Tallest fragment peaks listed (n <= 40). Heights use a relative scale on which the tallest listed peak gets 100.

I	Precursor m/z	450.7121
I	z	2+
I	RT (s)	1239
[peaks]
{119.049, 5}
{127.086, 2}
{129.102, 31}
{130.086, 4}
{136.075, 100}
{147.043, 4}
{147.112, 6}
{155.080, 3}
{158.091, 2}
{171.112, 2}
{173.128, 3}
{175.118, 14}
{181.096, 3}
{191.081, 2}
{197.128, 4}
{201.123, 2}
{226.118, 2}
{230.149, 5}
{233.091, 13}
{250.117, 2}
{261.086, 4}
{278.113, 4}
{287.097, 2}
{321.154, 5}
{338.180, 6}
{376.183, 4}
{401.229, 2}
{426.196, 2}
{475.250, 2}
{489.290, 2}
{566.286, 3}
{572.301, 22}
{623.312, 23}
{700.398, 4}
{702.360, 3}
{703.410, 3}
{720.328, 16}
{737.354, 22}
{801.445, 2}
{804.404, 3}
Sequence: YNGDLYR
P(correct): 99%
Also possible: none close
Mods: none | Chemical formula: C40H57N11O13 | Monoisotopic mass: 899.4137 Da | Intensity explained: 59% | Bond coverage: 5 of 6 | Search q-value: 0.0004
Identified fragments: imm(Y) at 136.075; y1-NH3 at 158.091; y1 at 175.118; a2 at 250.117; b2-NH3 at 261.086; b2 at 278.113; int NGD at 287.097; y2-NH3 at 321.154; y2 at 338.180; y4 at 566.286; y5 at 623.312; y6-NH3 at 720.328; y6 at 737.354

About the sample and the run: The proteins underwent trypsin digestion. Spectra were acquired by HCD fragmentation; the instrument was Orbitrap Exploris 480.